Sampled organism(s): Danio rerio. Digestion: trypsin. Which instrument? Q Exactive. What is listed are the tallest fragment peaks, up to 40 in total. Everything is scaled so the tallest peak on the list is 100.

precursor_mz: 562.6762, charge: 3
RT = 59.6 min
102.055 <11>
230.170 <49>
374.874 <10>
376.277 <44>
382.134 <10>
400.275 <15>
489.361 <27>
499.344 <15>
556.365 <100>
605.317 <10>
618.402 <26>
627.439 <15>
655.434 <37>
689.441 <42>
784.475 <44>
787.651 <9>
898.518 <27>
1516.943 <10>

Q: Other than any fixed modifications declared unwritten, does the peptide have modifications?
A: Yes: a TMT 6/10/11-plex tag on the N-terminus and a TMT 6/10/11-plex tag on K12.

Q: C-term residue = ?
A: Lysine, i.e. K.

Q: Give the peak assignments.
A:
376.277 → y1
489.361 → y2
618.402 → y3
689.441 → y4
400.275 → b2
499.344 → b3
556.365 → b4
655.434 → b5
784.475 → b6
898.518 → b7
627.439 → a5
102.055 → Imm-E
230.170 → intact tag

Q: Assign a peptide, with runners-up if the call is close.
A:
* [+229.1629]-GIVGVENVAELK[+229.1629]	0.99

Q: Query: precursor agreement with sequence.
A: The expected m/z is 562.6782, making the error -3.6 ppm.

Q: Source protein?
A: Alpha-1,4 glucan phosphorylase (pygl, Q5RKM9), residues 18 to 29.